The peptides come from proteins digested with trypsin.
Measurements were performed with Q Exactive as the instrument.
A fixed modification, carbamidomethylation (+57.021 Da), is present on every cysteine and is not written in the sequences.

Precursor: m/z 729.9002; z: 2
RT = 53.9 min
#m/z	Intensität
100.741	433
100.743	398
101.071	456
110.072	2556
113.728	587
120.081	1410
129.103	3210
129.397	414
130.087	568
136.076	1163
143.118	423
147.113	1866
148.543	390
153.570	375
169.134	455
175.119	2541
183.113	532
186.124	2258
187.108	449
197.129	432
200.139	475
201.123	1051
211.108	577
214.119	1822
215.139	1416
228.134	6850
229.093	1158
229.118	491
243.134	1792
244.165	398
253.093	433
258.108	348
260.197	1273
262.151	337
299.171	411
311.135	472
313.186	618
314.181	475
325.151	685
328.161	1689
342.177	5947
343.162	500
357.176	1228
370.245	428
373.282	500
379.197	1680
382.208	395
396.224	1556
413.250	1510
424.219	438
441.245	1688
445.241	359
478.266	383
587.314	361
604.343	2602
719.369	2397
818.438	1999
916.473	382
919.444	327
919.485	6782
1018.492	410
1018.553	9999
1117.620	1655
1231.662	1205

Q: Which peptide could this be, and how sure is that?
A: LNNVVTVDQTISR 99%

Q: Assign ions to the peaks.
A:
ion	m/z
Imm-Q	101.071
y_1	175.119
int VT-H2O	183.113
int NV-CO	186.124
int TI-H2O	197.129
a_2	200.139
int VT	201.123
b_2-NH3	211.108
int NV	214.119
int TI	215.139
b_2	228.134
int NN	229.093
y_2	262.151
int NVV	313.186
a_3	314.181
b_3-NH3	325.151
int NNV	328.161
b_3	342.177
int VDQ	343.162
a_4	413.250
b_4-NH3	424.219
b_4	441.245
y_5-NH3	587.314
y_5	604.343
y_6	719.369
y_7	818.438
y_8	919.485
y_9	1018.553
y_10	1117.620
y_11	1231.662

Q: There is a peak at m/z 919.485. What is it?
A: Identity of m/z 919.485: y_8 - the last 8 residues (TVDQTISR), charge 1+.

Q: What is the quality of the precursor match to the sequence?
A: Calculated m/z: 729.8992; error: +1.4 ppm.